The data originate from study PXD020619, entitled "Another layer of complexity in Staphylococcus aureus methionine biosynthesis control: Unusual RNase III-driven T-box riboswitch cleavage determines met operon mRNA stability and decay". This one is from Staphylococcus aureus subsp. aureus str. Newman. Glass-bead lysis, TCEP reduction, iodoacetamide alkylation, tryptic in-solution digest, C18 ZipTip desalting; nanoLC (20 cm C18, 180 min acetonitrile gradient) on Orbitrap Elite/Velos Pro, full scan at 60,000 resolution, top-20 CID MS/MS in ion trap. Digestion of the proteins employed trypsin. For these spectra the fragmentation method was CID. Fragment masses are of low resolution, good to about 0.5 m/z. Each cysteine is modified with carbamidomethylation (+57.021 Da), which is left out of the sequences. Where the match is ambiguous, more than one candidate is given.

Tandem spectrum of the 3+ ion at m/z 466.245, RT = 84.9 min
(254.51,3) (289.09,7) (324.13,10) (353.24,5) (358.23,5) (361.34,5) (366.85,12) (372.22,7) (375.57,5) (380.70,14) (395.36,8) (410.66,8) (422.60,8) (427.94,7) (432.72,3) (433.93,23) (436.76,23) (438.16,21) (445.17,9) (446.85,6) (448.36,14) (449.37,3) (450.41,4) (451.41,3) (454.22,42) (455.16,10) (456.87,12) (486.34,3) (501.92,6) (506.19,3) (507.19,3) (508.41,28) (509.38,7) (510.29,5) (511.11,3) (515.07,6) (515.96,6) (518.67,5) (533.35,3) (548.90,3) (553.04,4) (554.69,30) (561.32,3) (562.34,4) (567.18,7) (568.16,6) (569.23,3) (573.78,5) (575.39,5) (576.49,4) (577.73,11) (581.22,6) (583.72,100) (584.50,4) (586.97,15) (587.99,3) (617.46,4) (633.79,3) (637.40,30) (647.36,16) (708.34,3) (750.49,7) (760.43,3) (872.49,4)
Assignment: DRNFNIEFITK, 99%
Elemental formula: C63H97N17O19
Monoisotopic mass: 1395.7147 Da
Bonds covered: 5 of 10
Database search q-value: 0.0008
Protein match: DNA-directed RNA polymerase subunit epsilon (rpoY, Q931U1)
Position in protein: 40-50
Taxon: Staphylococcus aureus
Neutral mass: 1395.713 Da
Order not fixed by the main ion series: D1-F4, I9-K11
Peak assignments:
mz,ion
324.13,b5(2+)
358.23,a3
361.34,y3
366.85,y6-H2O(2+)
380.70,b6(2+)
445.17,b7(2+)
508.41,y4
509.38,y4+i
533.35,b4
554.69,y9-H2O(2+) or y9-NH3(2+)
637.40,y5
647.36,b5
750.49,y6
760.43,b6